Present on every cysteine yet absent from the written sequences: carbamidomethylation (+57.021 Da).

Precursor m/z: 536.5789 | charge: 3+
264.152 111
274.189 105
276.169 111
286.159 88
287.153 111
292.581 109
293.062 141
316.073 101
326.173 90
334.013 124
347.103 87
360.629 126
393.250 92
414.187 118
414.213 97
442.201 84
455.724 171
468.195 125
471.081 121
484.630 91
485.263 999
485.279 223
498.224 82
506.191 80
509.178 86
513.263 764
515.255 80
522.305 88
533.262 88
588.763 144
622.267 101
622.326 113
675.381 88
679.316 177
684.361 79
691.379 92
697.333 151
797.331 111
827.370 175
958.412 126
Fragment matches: 276.169: y2, 414.187: b3, 485.263: a4, 513.263: b4, 515.255: y4-H2O, 533.262: y4, 588.763: y9-H2O 2+, 679.316: y5-NH3, 827.370: y6, 958.412: y7
Possible identities:
  RCPVHMMYQETR - 99%
Modifications: only the fixed ones
Formula: C66H106N22O19S3
Calculated monoisotopic mass: 1606.7167 Da
Intensity explained: 46%
Precursor neutral mass: 1606.715 Da
Order not shown by the fragments: R1-P3, M7-Y8, Q9-E10, T11-R12

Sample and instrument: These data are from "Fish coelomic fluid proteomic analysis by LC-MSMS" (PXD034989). Digestion protease: trypsin. Note that the instrument was timsTOF Pro.